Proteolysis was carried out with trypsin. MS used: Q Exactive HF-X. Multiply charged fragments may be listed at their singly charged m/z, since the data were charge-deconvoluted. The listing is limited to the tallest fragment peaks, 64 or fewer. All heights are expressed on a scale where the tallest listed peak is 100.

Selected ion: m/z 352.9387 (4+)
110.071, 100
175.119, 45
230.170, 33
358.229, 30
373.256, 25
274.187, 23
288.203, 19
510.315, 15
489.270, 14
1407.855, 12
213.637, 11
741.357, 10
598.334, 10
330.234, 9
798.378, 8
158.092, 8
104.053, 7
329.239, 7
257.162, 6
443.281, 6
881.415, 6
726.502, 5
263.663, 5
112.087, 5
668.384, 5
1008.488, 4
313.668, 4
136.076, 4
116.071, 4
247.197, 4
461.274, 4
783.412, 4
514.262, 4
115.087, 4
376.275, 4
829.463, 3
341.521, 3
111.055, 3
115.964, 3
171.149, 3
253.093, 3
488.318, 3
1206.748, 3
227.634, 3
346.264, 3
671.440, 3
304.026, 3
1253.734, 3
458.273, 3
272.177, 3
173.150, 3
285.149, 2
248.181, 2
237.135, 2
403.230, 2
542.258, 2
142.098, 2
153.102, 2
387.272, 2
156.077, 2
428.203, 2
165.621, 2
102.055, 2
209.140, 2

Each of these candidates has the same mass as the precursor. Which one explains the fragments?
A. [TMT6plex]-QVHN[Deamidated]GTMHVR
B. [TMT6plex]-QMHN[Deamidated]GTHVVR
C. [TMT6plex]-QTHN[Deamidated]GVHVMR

The answer is [TMT6plex]-QMHN[Deamidated]GTHVVR, option B. b and y ions that find a matching peak: 3 for A, 11 for B and 2 for C.

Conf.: very strong, 99%
Annotated peaks: y1 = 175.119; y2 = 274.187; y3 = 373.256; y4 = 510.315; y6 = 668.384; y7 = 783.412; b1 = 358.229; b2 = 489.270; b3²⁺ = 313.668; b4 = 741.357; b5 = 798.378; y1-NH3 = 158.092; y2-NH3 = 257.162; b6-H2O = 881.415; a1 = 330.234; a2 = 461.274; a3 = 598.334; int(HV-CO) = 209.140; int(HV) = 237.135; int(HN[Deamidated]) = 253.093; imm(M) = 104.053; imm(H) = 110.071; imm(R-NH3) = 112.087; whole tag = 230.170